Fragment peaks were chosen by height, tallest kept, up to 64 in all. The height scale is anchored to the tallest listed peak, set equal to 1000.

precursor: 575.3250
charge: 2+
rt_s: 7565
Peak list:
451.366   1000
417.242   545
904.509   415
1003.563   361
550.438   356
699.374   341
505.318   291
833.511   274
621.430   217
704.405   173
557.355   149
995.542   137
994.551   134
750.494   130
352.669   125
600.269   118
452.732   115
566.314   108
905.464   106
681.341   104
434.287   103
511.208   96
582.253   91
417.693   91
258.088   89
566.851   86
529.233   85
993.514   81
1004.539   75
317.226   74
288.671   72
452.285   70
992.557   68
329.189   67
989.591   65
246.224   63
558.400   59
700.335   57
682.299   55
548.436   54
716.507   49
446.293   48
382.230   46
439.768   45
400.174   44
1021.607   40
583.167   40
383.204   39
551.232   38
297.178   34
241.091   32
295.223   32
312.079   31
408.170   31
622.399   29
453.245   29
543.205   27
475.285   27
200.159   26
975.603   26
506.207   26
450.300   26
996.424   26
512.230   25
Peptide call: EAAQEAVK[+304.2071], probability 0.99
Modified residues: a TMTpro tag on K8
Share of listed intensity explained: 21%
Cleavages seen: 5 of 7
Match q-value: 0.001
Interpreted peaks: 400.174: b4, 434.287: y1-NH3, 439.768: y5++, 475.285: y6++, 511.208: b5-H2O, 529.233: b5, 566.314: precursor-H2O++, 582.253: b6-H2O, 600.269: b6, 621.430: y3, 681.341: b7-H2O, 682.299: b7-NH3, 750.494: y4, 1003.563: y7-NH3

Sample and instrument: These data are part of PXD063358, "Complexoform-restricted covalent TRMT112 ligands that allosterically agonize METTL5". This sample is of Homo sapiens origin. The sample: strain: Ramos; material: cells; extract: streptavidin enrichment of probe-labelled proteins (protein-directed ABPP); method: TMT multiplex, MS3, Orbitrap; multiplexed conditions: DMSO or competitors FWG-1A, FWG-1B, FWG-2A, FWG-2B (50 µM, 3 h) followed by alkyne probes FWG-3A, FWG-3B, FWG-4A, FWG-4B (10 µM, 1 h); fraction: 02. Protease: trypsin. Fragmentation technique: CID.